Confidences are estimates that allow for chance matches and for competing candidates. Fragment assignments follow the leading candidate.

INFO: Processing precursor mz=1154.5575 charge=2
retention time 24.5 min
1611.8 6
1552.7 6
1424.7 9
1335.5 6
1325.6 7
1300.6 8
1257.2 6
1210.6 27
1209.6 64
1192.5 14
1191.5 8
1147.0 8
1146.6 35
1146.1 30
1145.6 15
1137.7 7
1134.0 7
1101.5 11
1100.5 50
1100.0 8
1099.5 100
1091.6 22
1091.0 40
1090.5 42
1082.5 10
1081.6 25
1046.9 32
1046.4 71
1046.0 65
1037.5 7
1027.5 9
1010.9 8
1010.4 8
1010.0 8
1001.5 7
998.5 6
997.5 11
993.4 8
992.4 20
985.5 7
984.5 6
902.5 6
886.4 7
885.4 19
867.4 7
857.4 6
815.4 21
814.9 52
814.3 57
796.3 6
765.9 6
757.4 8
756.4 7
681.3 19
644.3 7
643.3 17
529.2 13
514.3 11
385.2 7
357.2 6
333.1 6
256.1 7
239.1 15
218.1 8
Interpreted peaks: {"y2": 218.1, "b2-NH3": 239.1, "b2": 256.1, "y3": 333.1, "a3": 357.2, "b3": 385.2, "b4": 514.3, "b5": 643.3, "b5 isotope": 644.3, "y6": 681.3, "b6": 756.4, "y7": 796.3, "b14++": 814.3, "a7": 857.4, "b7": 885.4, "b7 isotope": 886.4, "b8": 984.5, "b18++": 1046.4, "b9-H2O or b19++": 1081.6, "b9": 1099.5, "precursor-H2O++": 1145.6, "y11-NH3": 1192.5, "y11": 1209.6, "y11 isotope": 1210.6, "b11-NH3": 1325.6, "b12-NH3": 1424.7, "y14": 1552.7}
Best hit: VREEEIEVDSRVADNSFDAK [0.99]
Elemental formula: C96H154N28O38 | Monoisotopic mass: 2307.0979 Da | Matched intensity: 47% | Bonds covered: 12 of 19 | Observed mass: 2307.100 Da

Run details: Taxonomy: Homo sapiens. Conditions of this sample: strain: HEK293A; material: cells; genotype: co-transfected NTD-RRP1B and CTD-PP1g split TurboID; treatment: biotin labeling; time: 4 h biotin labeling; extract: streptavidin affinity purification, on-bead digestion. Enzyme: trypsin. Instrument used: LTQ Orbitrap. Fragmentation used: HCD. Expect fragment mass errors of up to 0.5 m/z.